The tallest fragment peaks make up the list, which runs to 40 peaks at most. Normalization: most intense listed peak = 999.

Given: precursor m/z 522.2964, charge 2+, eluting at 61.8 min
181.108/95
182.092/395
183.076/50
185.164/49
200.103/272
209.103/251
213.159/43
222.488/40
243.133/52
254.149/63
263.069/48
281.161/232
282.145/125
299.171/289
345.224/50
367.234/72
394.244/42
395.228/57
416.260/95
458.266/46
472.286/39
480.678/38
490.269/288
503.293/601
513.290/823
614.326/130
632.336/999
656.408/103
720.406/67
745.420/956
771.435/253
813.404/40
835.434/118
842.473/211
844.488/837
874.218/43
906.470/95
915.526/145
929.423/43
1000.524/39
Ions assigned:
| m/z | ion |
|---|---|
| 345.224 | y3 |
| 416.260 | y4 |
| 503.293 | y5 |
| 632.336 | y6 |
| 745.420 | y7 |
| 844.488 | y8 |
| 915.526 | y9 |
| 458.266 | y9^2 |
| 200.103 | b2 |
| 299.171 | b3 |
| 614.326 | y6-H2O |
| 182.092 | b2-H2O |
| 183.076 | b2-NH3 |
| 281.161 | b3-H2O |
| 282.145 | b3-NH3 |
| 394.244 | b4-H2O |
| 395.228 | b4-NH3 |
| 513.290 | prec-H2O^2 |
| 185.164 | int VI-CO |
| 213.159 | int VI |
| 243.133 | int IE |
Putative peptide: QAVIESAAVR, probability 0.99
Matched intensity: 76% | Bonds covered: 7 of 9 | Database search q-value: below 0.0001 | Protein's organism: Chlorobaculum tepidum | Order not fixed by the main ion series: A8-R10

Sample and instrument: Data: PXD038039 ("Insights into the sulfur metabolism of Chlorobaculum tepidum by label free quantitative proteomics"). organism=Chlorobaculum tepidum TLS. Sample details: material: whole cell lysate; time: 40 hours post incubation. Proteolytic enzyme: trypsin. Fragmentation mode: HCD.